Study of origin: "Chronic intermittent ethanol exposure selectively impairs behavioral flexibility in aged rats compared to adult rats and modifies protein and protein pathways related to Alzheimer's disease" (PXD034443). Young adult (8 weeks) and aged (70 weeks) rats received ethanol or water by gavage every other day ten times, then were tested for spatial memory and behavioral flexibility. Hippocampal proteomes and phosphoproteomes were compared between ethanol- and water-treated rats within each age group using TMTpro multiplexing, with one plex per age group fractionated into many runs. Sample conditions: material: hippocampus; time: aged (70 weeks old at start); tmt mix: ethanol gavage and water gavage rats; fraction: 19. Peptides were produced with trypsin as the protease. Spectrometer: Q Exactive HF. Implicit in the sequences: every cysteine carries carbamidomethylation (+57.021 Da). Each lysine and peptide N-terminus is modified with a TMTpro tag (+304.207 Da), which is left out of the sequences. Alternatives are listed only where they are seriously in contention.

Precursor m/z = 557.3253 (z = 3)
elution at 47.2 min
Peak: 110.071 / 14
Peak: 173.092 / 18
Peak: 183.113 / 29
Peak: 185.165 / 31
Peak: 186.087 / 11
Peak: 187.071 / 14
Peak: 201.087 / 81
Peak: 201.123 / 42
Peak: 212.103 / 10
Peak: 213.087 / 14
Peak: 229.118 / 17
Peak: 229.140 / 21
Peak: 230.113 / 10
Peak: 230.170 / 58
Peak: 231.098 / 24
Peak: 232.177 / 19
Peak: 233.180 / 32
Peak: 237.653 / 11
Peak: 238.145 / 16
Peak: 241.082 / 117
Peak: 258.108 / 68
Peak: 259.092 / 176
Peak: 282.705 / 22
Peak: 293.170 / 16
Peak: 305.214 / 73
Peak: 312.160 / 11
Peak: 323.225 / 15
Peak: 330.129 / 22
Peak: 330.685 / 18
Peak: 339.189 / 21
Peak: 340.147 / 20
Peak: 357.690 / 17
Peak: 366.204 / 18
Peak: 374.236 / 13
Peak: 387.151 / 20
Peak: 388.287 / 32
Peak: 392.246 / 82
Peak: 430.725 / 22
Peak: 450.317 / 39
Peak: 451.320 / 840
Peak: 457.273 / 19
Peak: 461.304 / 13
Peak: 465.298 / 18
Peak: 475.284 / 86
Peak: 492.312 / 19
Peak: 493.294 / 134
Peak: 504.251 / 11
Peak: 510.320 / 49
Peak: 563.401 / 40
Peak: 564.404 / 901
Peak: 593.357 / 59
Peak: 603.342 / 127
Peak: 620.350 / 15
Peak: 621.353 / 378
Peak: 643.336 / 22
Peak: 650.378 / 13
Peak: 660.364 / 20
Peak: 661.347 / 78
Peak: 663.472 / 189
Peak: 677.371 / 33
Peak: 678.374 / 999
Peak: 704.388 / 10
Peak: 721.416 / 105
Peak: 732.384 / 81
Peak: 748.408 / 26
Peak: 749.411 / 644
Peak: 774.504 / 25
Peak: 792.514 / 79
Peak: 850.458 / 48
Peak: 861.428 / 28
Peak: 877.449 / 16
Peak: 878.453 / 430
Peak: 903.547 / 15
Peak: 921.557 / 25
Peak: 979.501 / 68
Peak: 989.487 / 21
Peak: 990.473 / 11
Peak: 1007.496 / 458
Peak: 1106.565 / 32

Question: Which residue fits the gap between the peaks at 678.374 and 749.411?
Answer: Peak-to-peak difference 71.037; matches alanine (A), residue mass 71.037.

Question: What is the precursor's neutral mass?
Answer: The expression (m/z − 1.00728) × 3 evaluates to 1668.954 Da.

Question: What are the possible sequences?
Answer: STQGAEEVLK, probability 0.99

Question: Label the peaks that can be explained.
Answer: 173.09 = internal AE-CO, 186.09 = internal QG, 201.09 = internal AE, 201.12 = internal EV-CO, 212.10 = internal TQ-H2O, 229.12 = internal EV, 230.11 = internal TQ, 231.10 = internal EE-CO, 241.08 = internal EE-H2O, 258.11 = internal GAE, 259.09 = internal EE, 282.71 = y2(2+), 305.21 = intact tag, 330.13 = internal AEE, 387.15 = internal GAEE, 392.25 = b1, 451.32 = y1, 465.30 = a2, 475.28 = b2-H2O, 493.29 = b2, 564.40 = y2, 593.36 = a3, 603.34 = b3-H2O, 621.35 = b3, 650.38 = a4, 660.36 = b4-H2O, 661.35 = b4-NH3, 663.47 = y3, 678.37 = b4, 721.42 = a5, 732.38 = b5-NH3, 749.41 = b5, 774.50 = y4-H2O, 792.51 = y4, 850.46 = a6, 861.43 = b6-NH3, 878.45 = b6, 903.55 = y5-H2O, 921.56 = y5, 979.50 = a7, 989.49 = b7-H2O, 990.47 = b7-NH3, 1007.50 = b7, 1106.57 = b8

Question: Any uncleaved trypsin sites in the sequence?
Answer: Zero.